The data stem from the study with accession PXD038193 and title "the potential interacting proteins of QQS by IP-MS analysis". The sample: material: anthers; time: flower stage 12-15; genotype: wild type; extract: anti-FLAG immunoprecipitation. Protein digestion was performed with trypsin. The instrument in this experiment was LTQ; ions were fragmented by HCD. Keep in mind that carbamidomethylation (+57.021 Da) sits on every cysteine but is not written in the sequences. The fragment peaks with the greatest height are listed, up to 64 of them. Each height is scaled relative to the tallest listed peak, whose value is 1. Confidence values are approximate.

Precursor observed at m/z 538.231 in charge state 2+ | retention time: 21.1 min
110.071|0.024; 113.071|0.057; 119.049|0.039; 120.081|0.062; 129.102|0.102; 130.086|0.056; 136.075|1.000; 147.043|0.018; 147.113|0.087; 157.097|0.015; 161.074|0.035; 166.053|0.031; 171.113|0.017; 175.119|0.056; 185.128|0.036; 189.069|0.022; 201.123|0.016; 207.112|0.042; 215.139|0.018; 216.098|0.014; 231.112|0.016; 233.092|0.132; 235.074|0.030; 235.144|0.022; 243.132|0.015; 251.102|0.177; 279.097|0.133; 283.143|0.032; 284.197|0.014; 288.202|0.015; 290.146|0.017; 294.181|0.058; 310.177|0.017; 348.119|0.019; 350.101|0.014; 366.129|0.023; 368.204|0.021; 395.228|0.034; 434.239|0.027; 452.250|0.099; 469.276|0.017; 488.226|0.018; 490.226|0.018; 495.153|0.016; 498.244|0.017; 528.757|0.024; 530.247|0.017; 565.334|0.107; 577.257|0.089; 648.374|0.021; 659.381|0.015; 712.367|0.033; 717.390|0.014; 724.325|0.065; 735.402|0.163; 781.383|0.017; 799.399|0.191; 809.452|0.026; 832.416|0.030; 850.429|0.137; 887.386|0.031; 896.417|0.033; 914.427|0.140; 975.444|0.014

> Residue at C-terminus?
Arginine, R.

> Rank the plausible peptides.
{"GMYFSAEDR": "99%"}

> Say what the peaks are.
175.12 [y1]; 290.15 [y2]; 490.23 [y4]; 577.26 [y5]; 724.33 [y6]; 887.39 [y7]; 189.07 [b2]; 161.07 [a2]; 120.08 [Imm-F]; 136.08 [Imm-Y]

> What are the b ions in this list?
b2.

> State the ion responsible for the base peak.
m/z 136.075 is Imm-Y: the immonium ion of tyrosine.

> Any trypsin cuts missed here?
No.

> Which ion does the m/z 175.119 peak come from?
The m/z 175.119 peak is y1, meaning the last residue (R), charge 1+.